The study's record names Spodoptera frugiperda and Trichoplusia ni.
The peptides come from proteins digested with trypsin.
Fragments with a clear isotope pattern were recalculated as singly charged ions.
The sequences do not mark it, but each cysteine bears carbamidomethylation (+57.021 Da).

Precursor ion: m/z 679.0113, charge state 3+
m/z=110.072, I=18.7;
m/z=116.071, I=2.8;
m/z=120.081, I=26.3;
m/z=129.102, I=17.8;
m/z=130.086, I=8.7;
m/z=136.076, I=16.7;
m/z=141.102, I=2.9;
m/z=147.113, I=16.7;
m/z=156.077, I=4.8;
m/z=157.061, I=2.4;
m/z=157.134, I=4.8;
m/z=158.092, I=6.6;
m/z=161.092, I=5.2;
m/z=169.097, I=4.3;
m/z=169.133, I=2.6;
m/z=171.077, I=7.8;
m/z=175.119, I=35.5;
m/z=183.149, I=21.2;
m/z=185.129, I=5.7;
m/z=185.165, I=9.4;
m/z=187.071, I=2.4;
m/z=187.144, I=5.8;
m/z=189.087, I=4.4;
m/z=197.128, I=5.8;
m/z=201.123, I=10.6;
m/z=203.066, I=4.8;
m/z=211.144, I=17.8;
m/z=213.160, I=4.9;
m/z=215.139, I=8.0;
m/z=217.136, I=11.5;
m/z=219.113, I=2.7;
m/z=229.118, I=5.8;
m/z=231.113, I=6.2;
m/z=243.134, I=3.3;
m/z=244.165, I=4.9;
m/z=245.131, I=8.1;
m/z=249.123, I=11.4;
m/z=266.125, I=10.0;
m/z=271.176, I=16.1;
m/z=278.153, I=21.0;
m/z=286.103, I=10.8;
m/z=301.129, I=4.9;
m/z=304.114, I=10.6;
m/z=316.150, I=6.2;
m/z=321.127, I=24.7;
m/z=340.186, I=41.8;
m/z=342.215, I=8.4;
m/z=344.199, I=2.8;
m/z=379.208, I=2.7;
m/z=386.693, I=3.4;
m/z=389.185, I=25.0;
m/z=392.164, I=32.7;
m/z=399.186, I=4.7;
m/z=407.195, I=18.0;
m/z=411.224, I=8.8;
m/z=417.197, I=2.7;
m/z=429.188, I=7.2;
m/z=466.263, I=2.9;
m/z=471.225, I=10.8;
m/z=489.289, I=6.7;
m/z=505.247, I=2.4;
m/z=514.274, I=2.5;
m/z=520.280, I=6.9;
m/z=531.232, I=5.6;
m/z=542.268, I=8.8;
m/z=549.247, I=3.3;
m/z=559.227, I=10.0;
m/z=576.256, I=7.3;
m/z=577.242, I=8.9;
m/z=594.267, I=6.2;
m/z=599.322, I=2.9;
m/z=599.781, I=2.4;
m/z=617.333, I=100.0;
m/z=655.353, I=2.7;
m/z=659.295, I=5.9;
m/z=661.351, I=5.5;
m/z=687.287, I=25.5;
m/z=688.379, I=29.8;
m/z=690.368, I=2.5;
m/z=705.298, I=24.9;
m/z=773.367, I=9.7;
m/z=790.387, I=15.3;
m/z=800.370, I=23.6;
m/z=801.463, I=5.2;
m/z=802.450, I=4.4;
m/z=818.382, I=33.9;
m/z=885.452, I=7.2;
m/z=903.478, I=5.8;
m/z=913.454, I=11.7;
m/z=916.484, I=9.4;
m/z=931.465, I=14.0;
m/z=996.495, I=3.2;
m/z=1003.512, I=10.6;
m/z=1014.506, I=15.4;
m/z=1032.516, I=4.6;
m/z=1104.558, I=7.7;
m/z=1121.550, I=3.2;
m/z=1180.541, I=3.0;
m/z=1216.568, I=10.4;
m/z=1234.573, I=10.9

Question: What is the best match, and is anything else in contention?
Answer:
1. EFYHQLLTSDLAPIEMK: 0.99

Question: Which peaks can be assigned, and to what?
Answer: 110.072 immonium H, 120.081 immonium F, 129.102 y1-H2O, 130.086 y1-NH3, 136.076 immonium Y, 141.102 internal-AP-CO, 147.113 y1, 157.134 internal-LA-CO, 161.092 internal-TS-CO, 169.097 internal-AP, 171.077 internal-TS-H2O, 183.149 internal-PI-CO, 185.129 internal-LA, 187.144 internal-LT-CO, 189.087 internal-TS, 197.128 internal-LT-H2O, 201.123 internal-DL-CO, 203.066 internal-SD, 211.144 internal-PI, 215.139 internal-LT, 229.118 internal-DL, 243.134 internal-IE, 249.123 a2, 266.125 internal-HQ, 278.153 y2, 286.103 internal-TSD-H2O, 301.129 internal-YH, 304.114 internal-TSD, 316.150 internal-SDL, 340.186 internal-PIE, 379.208 internal-HQL, 389.185 y3-H2O, 407.195 y3, 411.224 internal-APIE, 417.197 internal-LTSD, 429.188 internal-YHQ, 471.225 internal-PIEM, 520.280 y4, 549.247 a4, 559.227 b4-H2O, 576.256 internal-FYHQ, 577.242 b4, 599.322 y5-H2O, 617.333 y5, 687.287 b5-H2O, 705.298 b5, 790.387 a6, 800.370 b6-H2O, 818.382 b6, 903.478 a7, 913.454 b7-H2O, 916.484 y8, 931.465 b7, 1003.512 y9, 1014.506 b8-H2O, 1032.516 b8, 1104.558 y10, 1216.568 b10-H2O, 1234.573 b10

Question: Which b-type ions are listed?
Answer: b4, b5, b6, b7, b8 and b10.